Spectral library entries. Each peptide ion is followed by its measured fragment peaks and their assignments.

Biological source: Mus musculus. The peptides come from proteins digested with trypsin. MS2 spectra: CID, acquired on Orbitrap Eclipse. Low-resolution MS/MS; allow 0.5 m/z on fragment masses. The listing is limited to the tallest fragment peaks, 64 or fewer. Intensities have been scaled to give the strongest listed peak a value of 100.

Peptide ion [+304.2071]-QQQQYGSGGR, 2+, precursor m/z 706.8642
222.28 3
373.26 3
398.16 3
400.42 3
415.56 4
420.16 4
433.48 29
460.18 4
477.14 3
479.26 3
491.04 8
501.31 3
561.06 9 b2
578.64 7
579.55 3
596.46 5
603.21 3
606.68 3
611.29 4
640.45 7
641.09 17
646.14 4
654.31 6
665.66 4
671.11 7
674.46 3
675.58 8
682.55 8
683.57 9
688.92 14
689.64 9
697.67 3
698.41 21
699.26 3
724.18 10 y7
772.03 3
778.04 6
817.31 13 b4
818.52 7
852.68 5
922.58 6
963.57 9
976.16 3
980.38 36 y9
1037.81 3
1124.46 9 b7
1180.67 5
1183.65 9
1235.27 6
1238.73 7
1239.60 5
1240.67 9
1241.81 5
1251.70 30
1252.62 37
1253.76 21
1254.62 4
1255.56 9
1256.65 28
1257.64 100
1258.72 56
1259.98 9
1284.22 6
1285.71 22
Conf.: very strong

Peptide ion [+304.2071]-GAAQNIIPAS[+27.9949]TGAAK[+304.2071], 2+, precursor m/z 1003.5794
433.36 5
451.46 3 y1
504.43 5
522.11 3 y2
632.24 5
704.45 3
730.20 4
746.31 6 b5
751.19 3
783.47 2
805.34 3
859.40 24 b6
860.37 2 b6 iso1
865.71 3
866.40 5 y6
875.19 3
887.60 5
937.29 5
944.81 7
950.17 4
954.13 5
955.45 8 b7-NH3
972.64 60 b7
973.52 8 b7 iso1
980.44 12
982.14 2
985.68 7
987.29 7
988.44 5
990.04 3
994.49 2 precursor-H2O++
1029.10 3
1033.22 5
1034.59 100 y8
1035.48 5 y8 iso1
1042.64 4
1051.31 3
1121.90 3
1128.70 4
1129.38 3
1147.72 20 y9
1148.57 2 y9 iso1
1199.13 4
1200.13 4
1234.37 3
1245.66 4
1255.74 3 b10
1258.07 4
1260.78 3 y10
1286.13 4
1374.75 6 y11
1484.86 3
1485.75 5 y12-NH3
1502.90 4 y12
1529.66 3
1555.48 8
1557.13 3
1573.82 4 y13
1834.09 3
1846.09 8
1848.98 4
1850.29 7
1851.40 4
1852.06 2
Conf.: strong